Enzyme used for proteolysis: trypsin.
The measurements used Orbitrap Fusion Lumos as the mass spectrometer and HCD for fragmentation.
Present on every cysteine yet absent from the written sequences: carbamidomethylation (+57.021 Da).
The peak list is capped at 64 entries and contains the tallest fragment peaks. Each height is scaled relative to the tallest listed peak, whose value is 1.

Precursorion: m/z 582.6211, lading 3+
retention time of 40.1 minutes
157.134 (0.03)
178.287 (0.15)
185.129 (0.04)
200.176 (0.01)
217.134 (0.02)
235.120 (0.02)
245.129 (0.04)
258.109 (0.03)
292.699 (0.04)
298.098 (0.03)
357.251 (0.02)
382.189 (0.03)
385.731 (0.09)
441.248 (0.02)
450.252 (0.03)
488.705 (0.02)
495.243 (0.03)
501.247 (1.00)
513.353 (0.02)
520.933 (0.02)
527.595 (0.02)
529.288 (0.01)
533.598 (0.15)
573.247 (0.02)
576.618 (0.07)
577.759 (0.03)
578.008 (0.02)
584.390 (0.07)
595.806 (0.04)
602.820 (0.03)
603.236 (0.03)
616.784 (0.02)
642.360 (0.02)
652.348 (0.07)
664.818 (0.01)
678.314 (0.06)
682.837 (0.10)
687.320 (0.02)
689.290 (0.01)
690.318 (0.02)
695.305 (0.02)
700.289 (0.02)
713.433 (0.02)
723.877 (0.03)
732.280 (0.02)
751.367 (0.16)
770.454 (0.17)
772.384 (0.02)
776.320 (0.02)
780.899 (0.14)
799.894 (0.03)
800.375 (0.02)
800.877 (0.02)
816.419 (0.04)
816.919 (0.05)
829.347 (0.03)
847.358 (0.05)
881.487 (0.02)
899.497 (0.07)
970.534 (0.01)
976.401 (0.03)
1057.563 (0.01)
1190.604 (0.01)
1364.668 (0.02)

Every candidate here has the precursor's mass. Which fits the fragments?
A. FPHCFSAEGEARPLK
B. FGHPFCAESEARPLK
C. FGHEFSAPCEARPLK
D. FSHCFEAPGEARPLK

A: FPHCFSAEGEARPLK. Counting the matched b and y ions gives 26 for A, 8 for B, 8 for C and 12 for D.

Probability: 99%
What each peak is: 217.13 -> a(2) | 245.13 -> b(2) | 258.11 -> int AEG | 292.70 -> y(5)++ | 357.25 -> y(3) | 382.19 -> b(3) | 385.73 -> y(7)++ | 441.25 -> y(8)-H2O++ | 450.25 -> y(8)++ | 488.71 -> b(8)++ | 501.25 -> y(13)+++ | 513.35 -> y(4) | 529.29 -> y(10)++ | 533.60 -> y(14)+++ | 576.62 -> prec-H2O+++ | 584.39 -> y(5) | 602.82 -> y(11)++ | 682.84 -> y(12)++ | 689.29 -> b(5) | 695.31 -> b(12)++ | 700.29 -> int PHCFSA | 713.43 -> y(6) | 751.37 -> y(13)++ | 770.45 -> y(7) | 776.32 -> b(6) | 799.89 -> y(14)++ | 800.38 -> b(14)++ | 800.88 -> b(14)++ M+1 | 829.35 -> b(7)-H2O | 847.36 -> b(7) | 881.49 -> y(8)-H2O | 899.50 -> y(8) | 970.53 -> y(9) | 976.40 -> b(8) | 1057.56 -> y(10) | 1364.67 -> y(12)